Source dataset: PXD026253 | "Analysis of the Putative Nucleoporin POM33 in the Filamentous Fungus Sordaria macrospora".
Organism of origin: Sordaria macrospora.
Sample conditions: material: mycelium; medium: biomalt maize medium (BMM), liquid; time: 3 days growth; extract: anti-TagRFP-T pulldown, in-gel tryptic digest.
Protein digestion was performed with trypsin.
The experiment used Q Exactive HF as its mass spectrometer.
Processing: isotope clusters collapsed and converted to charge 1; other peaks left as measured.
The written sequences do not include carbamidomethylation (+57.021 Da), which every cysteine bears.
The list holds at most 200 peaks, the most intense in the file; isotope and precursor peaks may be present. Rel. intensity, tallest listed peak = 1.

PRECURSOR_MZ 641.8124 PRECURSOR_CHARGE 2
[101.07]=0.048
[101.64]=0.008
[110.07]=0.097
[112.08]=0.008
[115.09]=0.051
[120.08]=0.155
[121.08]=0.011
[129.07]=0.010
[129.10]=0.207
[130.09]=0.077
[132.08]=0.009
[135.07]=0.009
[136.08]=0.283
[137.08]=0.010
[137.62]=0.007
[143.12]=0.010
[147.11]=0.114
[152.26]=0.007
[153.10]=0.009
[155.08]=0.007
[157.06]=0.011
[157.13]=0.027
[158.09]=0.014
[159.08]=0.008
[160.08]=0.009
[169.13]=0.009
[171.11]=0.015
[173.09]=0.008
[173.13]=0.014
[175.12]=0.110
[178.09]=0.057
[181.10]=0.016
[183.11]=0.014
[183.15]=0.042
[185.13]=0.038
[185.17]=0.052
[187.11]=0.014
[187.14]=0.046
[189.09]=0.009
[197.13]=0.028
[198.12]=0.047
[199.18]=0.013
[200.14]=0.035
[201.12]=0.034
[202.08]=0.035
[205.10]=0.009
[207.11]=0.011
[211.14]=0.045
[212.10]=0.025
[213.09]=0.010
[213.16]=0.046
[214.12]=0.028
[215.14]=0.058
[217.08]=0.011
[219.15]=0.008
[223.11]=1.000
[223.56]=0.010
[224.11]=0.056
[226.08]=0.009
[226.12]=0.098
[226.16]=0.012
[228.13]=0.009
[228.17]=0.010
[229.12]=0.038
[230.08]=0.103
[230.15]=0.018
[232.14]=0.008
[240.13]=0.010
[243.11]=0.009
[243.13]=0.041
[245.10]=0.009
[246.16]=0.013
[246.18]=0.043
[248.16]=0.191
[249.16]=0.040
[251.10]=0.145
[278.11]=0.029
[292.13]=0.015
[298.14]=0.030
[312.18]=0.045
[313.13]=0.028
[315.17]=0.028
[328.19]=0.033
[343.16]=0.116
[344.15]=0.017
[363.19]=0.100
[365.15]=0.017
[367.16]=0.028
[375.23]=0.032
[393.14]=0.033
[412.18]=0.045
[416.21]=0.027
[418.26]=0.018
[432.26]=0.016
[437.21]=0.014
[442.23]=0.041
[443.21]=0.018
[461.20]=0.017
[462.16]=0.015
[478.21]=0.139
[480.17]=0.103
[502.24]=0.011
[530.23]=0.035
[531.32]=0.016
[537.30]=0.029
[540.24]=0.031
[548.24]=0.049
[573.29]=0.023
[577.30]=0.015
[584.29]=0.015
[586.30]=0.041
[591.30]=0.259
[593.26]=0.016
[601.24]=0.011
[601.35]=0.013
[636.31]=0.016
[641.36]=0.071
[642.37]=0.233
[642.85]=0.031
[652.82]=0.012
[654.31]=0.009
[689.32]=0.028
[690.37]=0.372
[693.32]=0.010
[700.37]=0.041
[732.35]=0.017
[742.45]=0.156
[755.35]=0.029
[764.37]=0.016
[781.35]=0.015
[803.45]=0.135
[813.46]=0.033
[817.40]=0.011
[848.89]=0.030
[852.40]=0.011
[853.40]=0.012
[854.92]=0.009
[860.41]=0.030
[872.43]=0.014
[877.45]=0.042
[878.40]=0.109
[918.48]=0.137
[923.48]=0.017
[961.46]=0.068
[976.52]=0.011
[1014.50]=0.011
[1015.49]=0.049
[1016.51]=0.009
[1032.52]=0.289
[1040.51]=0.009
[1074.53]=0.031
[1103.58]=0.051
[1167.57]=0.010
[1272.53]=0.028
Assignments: 147.11 = y1, 248.16 = y2, 363.19 = y3, 478.21 = y4, 591.30 = y5, 690.37 = y6, 803.45 = y7, 918.48 = y8, 1032.52 = y9, 251.10 = b2, 365.15 = b3, 480.17 = b4, 593.26 = b5, 129.10 = y1-H2O, 130.09 = y1-NH3, 230.15 = y2-H2O, 573.29 = y5-H2O, 462.16 = b4-H2O, 223.11 = a2, 185.17 = internal-IV-CO, 189.09 = internal-DT-CO, 201.12 = internal-DI-CO, 202.08 = internal-ND-CO, 213.16 = internal-IV, 217.08 = internal-DT, 229.12 = internal-DI, 230.08 = internal-ND, 278.11 = internal-YN, 328.19 = internal-DIV, 343.16 = internal-NDI, 344.15 = internal-LDD, 393.14 = internal-YND, 442.23 = internal-NDIV, 136.08 = immonium Y, 137.08 = immonium Y 13C, 224.11 = a2 13C
First choice: SYNDIVLDDTK [very high]
Modifications: none | Calculated mass: 1281.6089 Da | Bonds covered: 9 of 10 | Neutral mass: 1281.610 Da | Order taken from the database: S1-Y2